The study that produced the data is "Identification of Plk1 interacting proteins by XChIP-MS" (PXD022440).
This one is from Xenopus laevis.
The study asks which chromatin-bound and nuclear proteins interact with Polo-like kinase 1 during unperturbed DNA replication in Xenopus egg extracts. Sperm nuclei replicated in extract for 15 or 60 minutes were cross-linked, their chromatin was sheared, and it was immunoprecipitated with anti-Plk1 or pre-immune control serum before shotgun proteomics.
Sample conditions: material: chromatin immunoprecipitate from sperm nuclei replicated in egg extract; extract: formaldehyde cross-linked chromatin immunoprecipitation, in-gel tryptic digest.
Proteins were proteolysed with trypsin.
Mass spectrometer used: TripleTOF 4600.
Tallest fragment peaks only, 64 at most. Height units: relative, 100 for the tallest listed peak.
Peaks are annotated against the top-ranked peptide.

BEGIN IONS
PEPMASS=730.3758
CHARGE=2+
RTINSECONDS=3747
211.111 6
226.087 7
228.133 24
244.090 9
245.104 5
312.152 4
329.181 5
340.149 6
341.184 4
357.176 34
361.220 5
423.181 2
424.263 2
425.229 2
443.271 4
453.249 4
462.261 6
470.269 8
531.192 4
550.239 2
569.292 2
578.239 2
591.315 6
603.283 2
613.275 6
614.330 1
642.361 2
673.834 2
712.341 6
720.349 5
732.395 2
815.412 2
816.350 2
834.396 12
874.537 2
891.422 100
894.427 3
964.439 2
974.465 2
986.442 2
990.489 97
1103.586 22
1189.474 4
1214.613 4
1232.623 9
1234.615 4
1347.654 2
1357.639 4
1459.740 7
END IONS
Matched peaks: y_3 +VSR at 361.220, y_4 +T at 462.261, y_5 +E at 591.315, y_6 +E at 720.349, y_7 +N at 834.396, y_8 +G at 891.422, y_9 +V at 990.489, y_10 +I at 1103.586, y_11 +E at 1232.623, y_12²⁺ +N at 673.834, b_2 +LN at 228.133, b_3 +E at 357.176, b_4 +I at 470.269, y_11-H2O at 1214.613, b_2-NH3 at 211.111, b_3-NH3 at 340.149, a_3 at 329.181, p at 1459.740
Call: LNEIVGNEETVSR, 99%
Monoisotopic mass: 1458.7314 Da | Precursor error: +3.8 ppm | Explained intensity: 77% | Cleavages seen: 10 of 12 | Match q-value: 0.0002